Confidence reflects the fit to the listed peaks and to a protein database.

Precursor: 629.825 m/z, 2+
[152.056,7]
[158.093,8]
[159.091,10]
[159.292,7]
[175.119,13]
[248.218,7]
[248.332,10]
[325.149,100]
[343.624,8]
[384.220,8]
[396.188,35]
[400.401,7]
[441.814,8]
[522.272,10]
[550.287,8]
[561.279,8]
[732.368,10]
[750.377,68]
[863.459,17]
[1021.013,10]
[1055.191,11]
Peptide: [Gln->pyro-Glu]-QVNAIEVEFAR, 0.99
Mods: cyclisation to pyroglutamate on the N-terminus
Calculated mass: 1257.6354 Da
Explained intensity: 71%
Backbone bonds with an ion: 5 of 10
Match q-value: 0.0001
Taxon: Caenorhabditis elegans
Measured neutral mass: 1257.635 Da
Order not fixed by the main ion series: Q1-N3, E6-V7, E8-A10
Matched peaks:
y_1-17	158.093
y_1	175.119
b_3	325.149
b_4	396.188
y_4	522.272
y_6-18	732.368
y_6	750.377
y_7	863.459

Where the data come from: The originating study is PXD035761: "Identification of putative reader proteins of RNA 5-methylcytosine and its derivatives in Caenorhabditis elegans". The sample was sourced from Caenorhabditis elegans. The sample: material: whole worm lysate, RNA bait pulldown; time: gravid adult; medium: NGM plates with E. coli HB101. The protease used was trypsin. Acquired on Q Exactive. Peaks come from MaxQuant's processed lists, in which most multiply charged fragments are given as 1+.